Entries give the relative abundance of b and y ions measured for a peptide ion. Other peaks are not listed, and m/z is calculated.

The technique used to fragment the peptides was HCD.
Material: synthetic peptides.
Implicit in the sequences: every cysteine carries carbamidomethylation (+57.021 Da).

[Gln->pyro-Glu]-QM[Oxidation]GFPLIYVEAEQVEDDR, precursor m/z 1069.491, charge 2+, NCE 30
175.119 120 y1
259.075 140 b2
290.146 220 y2
316.096 450 b3
405.173 110 y3
463.165 769 b4
534.215 190 y4
560.217 200 b5
633.284 100 y5
673.301 470 b6
761.342 180 y6
786.385 260 b7
838.412 120 y14++
890.385 140 y7
961.422 300 y8
1090.465 410 y9
1189.533 390 y10
1352.596 999 y11
1465.681 330 y12
1675.817 170 y14

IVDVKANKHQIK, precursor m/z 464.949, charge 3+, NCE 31
147.113 200 y1
213.160 130 b2
260.197 70 y2
263.161 40 y4++
327.208 10 y5++
328.187 50 b3
388.255 40 y3
427.255 40 b4
483.796 260 y8++
525.314 100 y4
533.330 360 y9++
567.325 80 b10++
590.844 999 y10++
640.378 679 y11++
653.409 30 y5
767.452 80 y6
838.489 160 y7
966.584 40 y8

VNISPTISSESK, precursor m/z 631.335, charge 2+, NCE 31
147.113 20 y1
214.119 999 b2
234.145 30 y2
327.203 190 b3
363.187 20 y3
414.235 90 b4
424.722 140 y8++
450.219 70 y4
468.238 40 y9++
537.251 170 y5
650.336 60 y6
751.383 60 y7
848.436 919 y8
935.468 789 y9
1048.552 360 y10
1162.595 60 y11

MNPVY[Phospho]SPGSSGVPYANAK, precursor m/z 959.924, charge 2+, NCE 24
246.091 50 b2
332.193 30 y3
343.143 30 b3
403.230 10 y4
442.212 50 b4
663.346 280 y6
685.242 140 b5
772.274 80 b6
819.436 20 y8
837.382 999 y16++
894.404 20 y17++
906.468 30 y9
1050.521 10 y11
1147.574 250 y12
1234.606 190 y13
1256.502 100 b12
1477.636 90 y14

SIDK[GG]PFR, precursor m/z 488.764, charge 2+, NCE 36
175.119 260 y1
201.123 160 b2
316.150 20 b3
322.187 50 y2
331.193 30 y4++
419.240 729 y3
661.378 619 y4
776.405 999 y5
889.489 20 y6

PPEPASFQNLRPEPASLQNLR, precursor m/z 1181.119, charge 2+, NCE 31
175.119 90 y1
288.203 20 y2
324.155 60 b3
402.246 10 y3
492.245 10 b5
730.421 20 y6
818.450 20 y14++
891.984 30 y15++
898.510 250 y8
935.500 20 y16++
968.447 10 b9
971.019 10 y17++
980.500 20 b18++
1019.545 999 y18++
1037.521 40 b19++
1081.531 10 b10
1084.066 320 y19++
1094.063 40 b20++
1124.606 170 y10
1132.593 120 y20++
1237.632 70 b11
1463.728 150 b13

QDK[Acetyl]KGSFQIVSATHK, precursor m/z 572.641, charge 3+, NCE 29
147.113 130 y1
244.093 40 b2
284.172 150 y2
321.682 150 y6++
378.224 50 y7++
385.219 80 y3
414.198 70 b3
417.211 200 b7++
442.253 10 y8++
456.257 130 y4
481.241 230 b8++
515.788 10 y9++
537.783 110 b9++
543.289 999 y5
587.317 20 b10++
587.814 20 y11++
599.315 20 b5
642.357 969 y6
651.862 130 y12++
686.347 40 b6
736.915 120 y13++
755.441 559 y7
785.405 60 b14++
794.428 120 y14++
833.415 70 b7
883.500 80 y8
961.474 70 b8

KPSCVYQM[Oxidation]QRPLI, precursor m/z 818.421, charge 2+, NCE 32
226.155 999 b2
245.186 30 y2
313.187 110 b3
342.239 370 y3
473.218 100 b4
498.340 290 y4
572.286 330 b5
626.398 270 y5
647.805 220 b10++
705.847 30 y11++
735.349 210 b6
752.874 190 b12++
754.373 689 y12++
773.434 300 y6
863.408 150 b7
901.492 290 y7
1064.556 549 y8
1138.502 40 b9
1163.624 210 y9
1323.655 180 y10
1410.687 270 y11
1507.740 190 y12

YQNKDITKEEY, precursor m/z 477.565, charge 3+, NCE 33
182.081 999 y1
292.129 341 b2
325.151 126 b5++
406.172 51 b3
440.166 38 y3
513.261 89 y8++
534.267 101 b4
560.785 76 b9++
568.261 341 y4
570.283 215 y9++
625.307 367 b10++
634.312 76 y10++
649.294 480 b5
669.309 582 y5
762.378 63 b6
782.393 190 y6
863.426 38 b7
897.420 164 y7
1025.515 38 y8

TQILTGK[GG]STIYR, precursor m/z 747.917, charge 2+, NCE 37
175.119 110 y1
230.114 999 b2
338.182 60 y2
343.198 200 b3
441.246 10 y6++
451.266 30 y3
520.280 10 y8++
552.314 40 y4
639.346 140 y5
881.484 70 y6
938.505 350 y7
1039.553 589 y8
1152.637 519 y9
1265.721 280 y10

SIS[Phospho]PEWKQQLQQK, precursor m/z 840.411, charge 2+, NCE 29
147.113 40 y1
201.123 30 b2
275.171 110 y2
368.122 90 b3
403.230 70 y3
516.314 80 y4
543.806 90 y8++
594.217 40 b5
608.328 20 y9++
644.373 70 y5
656.854 999 y10++
740.353 190 y11++
767.359 30 b12++
772.431 140 y6
900.526 170 y7
1086.605 160 y8
1164.509 20 b9
1215.648 50 y9
1277.593 30 b10
1312.701 170 y10
1405.651 30 b11

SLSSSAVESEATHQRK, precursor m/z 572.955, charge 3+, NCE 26
201.123 140 b2
288.155 20 b3
543.270 20 y9++
592.805 40 y10++
628.323 60 y11++
671.839 80 y12++
715.355 150 y13++
758.871 999 y14++
956.491 10 y8
1085.533 10 y9

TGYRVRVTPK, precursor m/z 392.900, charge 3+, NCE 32
147.113 100 y1
159.076 70 b2
244.166 190 y2
367.209 340 b6++
416.743 210 b7++
467.267 999 b8++
515.793 70 b9++
538.322 190 y9++